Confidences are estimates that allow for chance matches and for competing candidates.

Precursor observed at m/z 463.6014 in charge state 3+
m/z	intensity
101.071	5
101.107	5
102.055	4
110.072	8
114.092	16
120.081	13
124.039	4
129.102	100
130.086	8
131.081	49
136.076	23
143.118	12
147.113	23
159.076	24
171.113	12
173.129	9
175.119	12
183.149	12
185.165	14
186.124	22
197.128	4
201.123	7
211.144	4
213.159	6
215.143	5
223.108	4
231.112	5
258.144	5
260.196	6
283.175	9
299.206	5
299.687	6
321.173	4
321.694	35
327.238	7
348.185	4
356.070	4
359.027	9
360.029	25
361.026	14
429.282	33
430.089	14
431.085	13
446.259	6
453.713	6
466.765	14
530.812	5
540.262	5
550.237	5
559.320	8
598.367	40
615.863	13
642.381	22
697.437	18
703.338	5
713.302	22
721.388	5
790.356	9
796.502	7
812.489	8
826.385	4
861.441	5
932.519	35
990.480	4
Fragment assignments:
| m/z | ion |
|---|---|
| 147.11 | y1 +K |
| 429.28 | y4 +PGK |
| 215.14 | y4^2 |
| 932.52 | y9 |
| 466.77 | y9^2 |
| 530.81 | y10^2 +K |
| 559.32 | y11^2 +G |
| 615.86 | y12^2 +L |
| 159.08 | b2 +SA |
| 861.44 | b9 |
| 129.10 | y1-18 |
| 130.09 | y1-17 |
| 642.38 | y13-18^2 |
| 131.08 | a2 |
| 283.18 | internal GKP |
| 101.11 | immonium K |
| 136.08 | immonium Y |
ID: SALGKPGSYVPGKK 99%
Modified residues: none; Chemical formula: C63H105N17O18; Precursor error: +0.0 ppm; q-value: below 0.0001; Protein match: Methyltransferase domain-containing protein (A0A7M7QCV2); Position in protein: 840-853; Species: Nasonia vitripennis; Observed mass: 1387.782 Da
Apparently also in the isolation window: KIGVTVSYNNHR/3 at m/z 463.25, with y1 175.12, b3 299.21, y4 540.26, y6 790.36, y8 990.48

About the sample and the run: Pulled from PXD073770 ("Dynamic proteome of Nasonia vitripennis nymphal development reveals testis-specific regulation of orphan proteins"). Sample: Nasonia vitripennis. Digestion: trypsin. The instrument used was Q Exactive HF.